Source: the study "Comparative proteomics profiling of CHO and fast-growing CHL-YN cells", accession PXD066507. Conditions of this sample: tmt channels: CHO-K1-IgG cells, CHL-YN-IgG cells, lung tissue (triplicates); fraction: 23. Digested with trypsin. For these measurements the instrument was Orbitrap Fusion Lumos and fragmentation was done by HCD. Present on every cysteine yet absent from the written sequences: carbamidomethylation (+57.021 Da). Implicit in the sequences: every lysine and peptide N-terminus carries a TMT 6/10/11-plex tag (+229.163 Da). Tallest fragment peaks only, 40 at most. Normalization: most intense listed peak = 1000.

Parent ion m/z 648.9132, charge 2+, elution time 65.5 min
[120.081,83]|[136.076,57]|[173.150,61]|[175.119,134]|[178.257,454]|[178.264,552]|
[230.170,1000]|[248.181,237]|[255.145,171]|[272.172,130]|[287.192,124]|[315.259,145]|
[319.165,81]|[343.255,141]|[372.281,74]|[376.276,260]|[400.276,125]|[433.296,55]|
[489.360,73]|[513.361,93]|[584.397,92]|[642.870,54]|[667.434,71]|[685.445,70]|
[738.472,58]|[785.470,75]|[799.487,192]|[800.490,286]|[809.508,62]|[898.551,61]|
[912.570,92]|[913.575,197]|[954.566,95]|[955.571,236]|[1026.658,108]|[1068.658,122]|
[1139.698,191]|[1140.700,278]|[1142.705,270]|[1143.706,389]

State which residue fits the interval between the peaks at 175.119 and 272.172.
The interval measures 97.053 and matches proline (P), residue mass 97.053.

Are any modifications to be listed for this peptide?
No modifications to list.

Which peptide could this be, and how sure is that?
GLLATNLLPR
Match confidence: firm
Next best: n/a

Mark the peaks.
230.170 whole tag | 799.487 b6 | 255.145 y2-NH3 | 175.119 y1 | 272.172 y2 | 400.276 b2 | 287.192 b1 | 513.361 b3 | 584.397 b4 | 912.570 b7 | 372.281 a2 | 667.434 b5-H2O | 685.445 b5

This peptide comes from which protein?
RNA polymerase II associated protein 1 (Rpap1, A0A8C2M462), residues 548 to 557; number of other genes with the same peptide: 1.